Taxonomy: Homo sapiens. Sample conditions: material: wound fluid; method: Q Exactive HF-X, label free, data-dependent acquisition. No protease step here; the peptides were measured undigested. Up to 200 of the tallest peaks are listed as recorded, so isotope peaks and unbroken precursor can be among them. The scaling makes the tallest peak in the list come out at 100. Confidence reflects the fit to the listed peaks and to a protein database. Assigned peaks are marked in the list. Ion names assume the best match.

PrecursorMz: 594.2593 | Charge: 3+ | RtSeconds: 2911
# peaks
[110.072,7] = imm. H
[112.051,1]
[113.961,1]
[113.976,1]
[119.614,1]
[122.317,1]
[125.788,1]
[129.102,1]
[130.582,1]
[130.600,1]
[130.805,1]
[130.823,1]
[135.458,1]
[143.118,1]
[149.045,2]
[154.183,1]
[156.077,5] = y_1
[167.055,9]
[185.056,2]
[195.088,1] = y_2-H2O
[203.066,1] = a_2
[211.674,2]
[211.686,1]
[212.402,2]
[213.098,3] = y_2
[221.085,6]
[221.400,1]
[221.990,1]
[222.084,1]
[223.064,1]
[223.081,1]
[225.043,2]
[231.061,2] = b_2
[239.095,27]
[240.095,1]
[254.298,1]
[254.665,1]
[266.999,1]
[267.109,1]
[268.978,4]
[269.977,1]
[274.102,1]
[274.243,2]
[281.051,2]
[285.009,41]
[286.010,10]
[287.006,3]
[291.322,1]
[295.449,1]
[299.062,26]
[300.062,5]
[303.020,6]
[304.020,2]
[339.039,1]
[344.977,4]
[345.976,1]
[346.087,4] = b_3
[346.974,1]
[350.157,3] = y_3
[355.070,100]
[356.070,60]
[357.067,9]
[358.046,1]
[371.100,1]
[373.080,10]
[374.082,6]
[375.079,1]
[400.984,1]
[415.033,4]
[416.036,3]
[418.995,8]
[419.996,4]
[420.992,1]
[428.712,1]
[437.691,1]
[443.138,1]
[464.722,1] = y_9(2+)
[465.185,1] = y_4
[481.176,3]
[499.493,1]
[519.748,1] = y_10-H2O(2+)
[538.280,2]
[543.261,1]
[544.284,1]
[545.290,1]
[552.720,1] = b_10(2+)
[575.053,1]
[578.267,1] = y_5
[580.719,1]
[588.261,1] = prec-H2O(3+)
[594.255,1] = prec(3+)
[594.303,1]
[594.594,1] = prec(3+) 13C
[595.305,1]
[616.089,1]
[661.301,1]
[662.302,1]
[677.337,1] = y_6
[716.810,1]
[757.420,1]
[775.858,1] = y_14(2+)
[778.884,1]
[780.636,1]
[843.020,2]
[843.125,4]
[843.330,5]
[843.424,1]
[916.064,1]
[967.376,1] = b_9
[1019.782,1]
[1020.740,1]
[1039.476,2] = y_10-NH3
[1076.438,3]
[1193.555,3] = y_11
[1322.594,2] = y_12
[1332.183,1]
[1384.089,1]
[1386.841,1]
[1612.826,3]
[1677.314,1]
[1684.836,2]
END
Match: DDDLEHQGGHVLDHGH
Posterior probability: 0.90
Molecular formula: C73H105N25O28 | Precursor mass error: -0.0 ppm | Explained intensity: 9% | Backbone bonds with an ion: 12 of 15 | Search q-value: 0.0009 | Protein: Kininogen-1 (KNG1, P01042) | Location: 480-495 | Species: Homo sapiens | Precursor neutral mass: 1779.756 Da